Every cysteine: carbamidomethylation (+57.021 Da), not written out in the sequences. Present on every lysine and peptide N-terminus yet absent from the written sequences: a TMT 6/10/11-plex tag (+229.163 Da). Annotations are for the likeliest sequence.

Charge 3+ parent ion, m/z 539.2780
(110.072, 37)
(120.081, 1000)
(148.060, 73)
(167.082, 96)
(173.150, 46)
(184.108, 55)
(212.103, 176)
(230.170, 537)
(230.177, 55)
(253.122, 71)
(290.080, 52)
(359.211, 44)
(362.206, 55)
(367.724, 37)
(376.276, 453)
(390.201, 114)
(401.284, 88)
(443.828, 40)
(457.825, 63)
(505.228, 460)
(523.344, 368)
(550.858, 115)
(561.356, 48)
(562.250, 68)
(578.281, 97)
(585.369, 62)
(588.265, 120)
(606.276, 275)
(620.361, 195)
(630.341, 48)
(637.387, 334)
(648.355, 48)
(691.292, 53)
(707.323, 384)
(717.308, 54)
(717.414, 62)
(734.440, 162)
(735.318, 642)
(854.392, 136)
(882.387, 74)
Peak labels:
| m/z | ion |
|---|---|
| 376.276 | y1 |
| 523.344 | y2 |
| 637.387 | y3 |
| 734.440 | y4 |
| 367.724 | y4(2+) |
| 390.201 | b1 |
| 505.228 | b2 |
| 606.276 | b3 |
| 735.318 | b4 |
| 882.387 | b5 |
| 620.361 | y3-NH3 |
| 717.414 | y4-NH3 |
| 359.211 | y4-NH3(2+) |
| 588.265 | b3-H2O |
| 717.308 | b4-H2O |
| 362.206 | a1 |
| 578.281 | a3 |
| 707.323 | a4 |
| 854.392 | a5 |
| 184.108 | internal-PN-CO |
| 212.103 | internal-PN |
| 120.081 | imm(F) |
| 230.170 | cleaved tag |
Putative peptide: CDTEFPNFK
P(correct): 99%
PTMs: only the fixed ones; Theoretical neutral mass: 1614.8118 Da; Precursor mass error: +0.2 ppm; Explained intensity: 85%; Bond coverage: 8 of 8; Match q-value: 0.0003; Protein: Replication protein A 70 kDa DNA-binding subunit (RPA1, P27694); Position in protein: 503-511; Observed mass: 1614.812 Da

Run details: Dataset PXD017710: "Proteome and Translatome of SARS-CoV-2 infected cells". Organism: Homo sapiens. Protein digestion was performed with trypsin. Acquired on Q Exactive HF with HCD.